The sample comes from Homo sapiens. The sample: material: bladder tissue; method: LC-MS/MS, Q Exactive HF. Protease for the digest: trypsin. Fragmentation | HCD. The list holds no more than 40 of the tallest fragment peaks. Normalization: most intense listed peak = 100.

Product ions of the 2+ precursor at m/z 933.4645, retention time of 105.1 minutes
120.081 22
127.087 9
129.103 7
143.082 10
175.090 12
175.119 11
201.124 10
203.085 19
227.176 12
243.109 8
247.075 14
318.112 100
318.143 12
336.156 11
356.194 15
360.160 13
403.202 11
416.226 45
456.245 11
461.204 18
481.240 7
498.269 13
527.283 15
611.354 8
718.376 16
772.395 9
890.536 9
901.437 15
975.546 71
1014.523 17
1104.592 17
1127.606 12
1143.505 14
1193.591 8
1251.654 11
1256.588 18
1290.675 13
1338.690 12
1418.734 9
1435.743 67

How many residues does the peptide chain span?
16 residues long.

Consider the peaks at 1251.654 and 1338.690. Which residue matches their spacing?
Gap: 87.036 | Match: serine (S) | Residue mass: 87.032

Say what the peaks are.
y1 +R (175.119), y8 (975.546), y9 +E (1104.592), y10 +F (1251.654), y11 +S (1338.690), y12 +P (1435.743), y12^2 (718.376), b2 +AM (203.085), b3 +D (318.112), a2 (175.090), MD internal (247.075), MDL internal (360.160), PSFE internal (461.204), F immonium (120.081)

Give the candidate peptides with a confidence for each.
AMDLPSFEPAFLVLC[+57.0215]R
Match probability: 0.99
Not ruled out: none close

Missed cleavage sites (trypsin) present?
No missed cleavages.

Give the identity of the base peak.
The m/z 318.112 peak is b3, meaning the first 3 residues (AMD), charge 1+.